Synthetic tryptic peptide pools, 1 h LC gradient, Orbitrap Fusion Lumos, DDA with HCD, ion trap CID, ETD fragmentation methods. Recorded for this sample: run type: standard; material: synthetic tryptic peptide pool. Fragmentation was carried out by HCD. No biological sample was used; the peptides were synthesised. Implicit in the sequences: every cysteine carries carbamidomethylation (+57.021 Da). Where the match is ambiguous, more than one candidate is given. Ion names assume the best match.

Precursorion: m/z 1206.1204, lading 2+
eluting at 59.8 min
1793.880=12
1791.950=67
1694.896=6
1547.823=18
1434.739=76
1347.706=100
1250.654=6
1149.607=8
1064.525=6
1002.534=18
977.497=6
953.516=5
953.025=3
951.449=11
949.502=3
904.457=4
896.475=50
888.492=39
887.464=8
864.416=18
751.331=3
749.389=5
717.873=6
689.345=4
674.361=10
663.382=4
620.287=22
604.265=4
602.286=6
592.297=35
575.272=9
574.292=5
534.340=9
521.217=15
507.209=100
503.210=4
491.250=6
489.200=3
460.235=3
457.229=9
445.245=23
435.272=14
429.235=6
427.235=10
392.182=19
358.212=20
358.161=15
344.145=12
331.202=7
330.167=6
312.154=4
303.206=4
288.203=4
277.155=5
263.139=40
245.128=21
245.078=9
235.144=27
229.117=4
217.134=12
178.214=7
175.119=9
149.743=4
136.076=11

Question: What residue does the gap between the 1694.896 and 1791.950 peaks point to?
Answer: The gap equals 97.054 and corresponds to proline (P), which has a residue mass of 97.053.

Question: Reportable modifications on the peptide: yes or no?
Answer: None.

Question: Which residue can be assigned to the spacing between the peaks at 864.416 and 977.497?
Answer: A difference of 113.081 is observed; it matches leucine or isoleucine (L/I), residue mass 113.084.

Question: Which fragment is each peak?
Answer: 175.12: y1; 288.20: y2; 435.27: y3; 534.34: y4; 663.38: y5; 888.49: y7; 1002.53: y8; 1149.61: y9; 1250.65: y10; 1347.71: y11; 674.36: y11²⁺; 1434.74: y12; 717.87: y12²⁺; 1547.82: y13; 1694.90: y14; 1791.95: y15; 896.48: y15²⁺; 953.03: y16²⁺; 263.14: b2; 392.18: b3; 507.21: b4; 620.29: b5; 864.42: b7; 977.50: b8; 1064.53: b9; 887.46: y15-H2O²⁺; 245.13: b2-H2O; 489.20: b4-H2O; 602.29: b5-H2O; 235.14: a2; 592.30: a5; 949.50: a8; 229.12: int(VE); 245.08: int(ED); 344.15: int(VED); 358.16: int(EDI); 358.21: int(IPF); 445.25: int(PFLS); 457.23: int(VEDI); 136.08: Imm-Y; 953.52: y16²⁺ M+1

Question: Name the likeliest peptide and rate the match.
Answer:
1. YVEDIPFLSPTFNPQEVFIR, probability 99%

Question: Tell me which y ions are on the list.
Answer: y1, y2, y3, y4, y5, y7, y8, y9, y10, y11, y12, y13, y14, y15 and y16.

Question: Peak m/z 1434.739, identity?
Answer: What appears at m/z 1434.739 is y12, namely the last 12 residues (SPTFNPQEVFIR), charge 1+.

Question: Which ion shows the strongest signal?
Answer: The annotation at m/z 1347.706 is y11, which stands for the last 11 residues (PTFNPQEVFIR), charge 1+.

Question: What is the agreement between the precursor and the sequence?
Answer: The m/z should be 1206.1177 in theory, so the error is +2.2 ppm.